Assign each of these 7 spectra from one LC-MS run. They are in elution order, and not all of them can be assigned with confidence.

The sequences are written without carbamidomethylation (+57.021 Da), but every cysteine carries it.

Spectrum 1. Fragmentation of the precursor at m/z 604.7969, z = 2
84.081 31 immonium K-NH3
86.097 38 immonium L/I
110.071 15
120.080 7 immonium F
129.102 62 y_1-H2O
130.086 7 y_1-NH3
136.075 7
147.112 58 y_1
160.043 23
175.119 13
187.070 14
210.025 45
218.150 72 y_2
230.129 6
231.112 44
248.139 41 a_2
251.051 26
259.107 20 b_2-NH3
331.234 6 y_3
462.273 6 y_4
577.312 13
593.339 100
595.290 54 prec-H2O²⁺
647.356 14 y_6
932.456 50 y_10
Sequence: QFGGGNGQMIAK via the M+1 peak - 99%
Species: Pseudomonas putida

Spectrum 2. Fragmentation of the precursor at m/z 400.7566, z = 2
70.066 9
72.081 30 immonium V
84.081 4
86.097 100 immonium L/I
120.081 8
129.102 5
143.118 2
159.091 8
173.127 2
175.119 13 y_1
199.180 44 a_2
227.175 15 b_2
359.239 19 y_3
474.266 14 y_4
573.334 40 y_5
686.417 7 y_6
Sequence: LLVDLAR via the M+1 peak - 95%

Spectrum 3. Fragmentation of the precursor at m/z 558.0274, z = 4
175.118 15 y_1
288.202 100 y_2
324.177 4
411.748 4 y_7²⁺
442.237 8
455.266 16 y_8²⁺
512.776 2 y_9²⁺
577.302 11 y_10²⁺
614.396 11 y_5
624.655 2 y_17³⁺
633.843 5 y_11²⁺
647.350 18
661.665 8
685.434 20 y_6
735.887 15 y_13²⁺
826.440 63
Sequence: NDQADSKGFIEDSHANVLLR - 85% / NDQADSKGFLEDSHANVLLR - 15%
Species: Pseudomonas putida

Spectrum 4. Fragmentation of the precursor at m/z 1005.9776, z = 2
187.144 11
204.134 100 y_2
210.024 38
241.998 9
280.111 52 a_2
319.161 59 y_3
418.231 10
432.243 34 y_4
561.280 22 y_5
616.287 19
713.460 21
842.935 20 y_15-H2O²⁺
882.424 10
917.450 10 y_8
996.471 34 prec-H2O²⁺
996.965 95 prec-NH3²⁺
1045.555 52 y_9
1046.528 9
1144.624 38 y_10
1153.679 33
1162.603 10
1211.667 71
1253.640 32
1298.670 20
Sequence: CFEDNSLVKEQVELDGK via the M+1 peak - 90%
Species: Pseudomonas putida

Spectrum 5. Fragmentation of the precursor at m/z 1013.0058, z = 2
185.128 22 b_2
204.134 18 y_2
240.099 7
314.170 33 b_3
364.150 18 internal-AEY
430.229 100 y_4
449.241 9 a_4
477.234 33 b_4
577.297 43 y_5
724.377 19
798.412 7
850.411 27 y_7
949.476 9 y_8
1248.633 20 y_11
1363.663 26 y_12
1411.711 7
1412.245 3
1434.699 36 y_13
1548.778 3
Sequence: IAEYLADGELVCIFPEGK via the M+1 peak - 99%
Species: Pseudomonas putida

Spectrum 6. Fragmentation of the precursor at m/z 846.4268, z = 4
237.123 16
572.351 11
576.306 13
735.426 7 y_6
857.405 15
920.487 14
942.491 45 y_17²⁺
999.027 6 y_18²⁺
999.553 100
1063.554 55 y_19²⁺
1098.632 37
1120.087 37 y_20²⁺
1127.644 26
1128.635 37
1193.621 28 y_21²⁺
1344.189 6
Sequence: GVITYCNDAFIEISGFTREELTGAPHNLVR via the M+3 peak - 55% / other - 45%

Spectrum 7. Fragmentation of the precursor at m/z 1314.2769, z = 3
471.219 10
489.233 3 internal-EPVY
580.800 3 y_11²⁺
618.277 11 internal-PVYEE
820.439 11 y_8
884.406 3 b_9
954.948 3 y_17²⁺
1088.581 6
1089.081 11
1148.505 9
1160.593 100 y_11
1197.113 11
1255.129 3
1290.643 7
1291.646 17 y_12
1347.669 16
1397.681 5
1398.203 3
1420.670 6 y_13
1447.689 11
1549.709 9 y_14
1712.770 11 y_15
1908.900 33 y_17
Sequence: NENGAVIDAPSDADSYIGLEPVYEEMPGWSESTLGVK via the M+1 peak - 60% / other - 40%

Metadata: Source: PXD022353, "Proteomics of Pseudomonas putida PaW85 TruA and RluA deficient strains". The biological source of the sample is Pseudomonas putida KT2440. Cells grown in M9 glucose + casamino acids to mid-log (OD580 ~1.0); whole-cell proteome trypsin digested; label-free LC-MS/MS on Agilent 1200 nanoLC with LTQ Orbitrap XL; MaxQuant/Perseus quantification. Experimental condition: strain: PaW85 (KT2440 isogenic); material: whole cells; genotype: wild type; medium: M9 glucose + casamino acids; time: mid-log phase. The protease here was trypsin. Acquired on LTQ Orbitrap XL.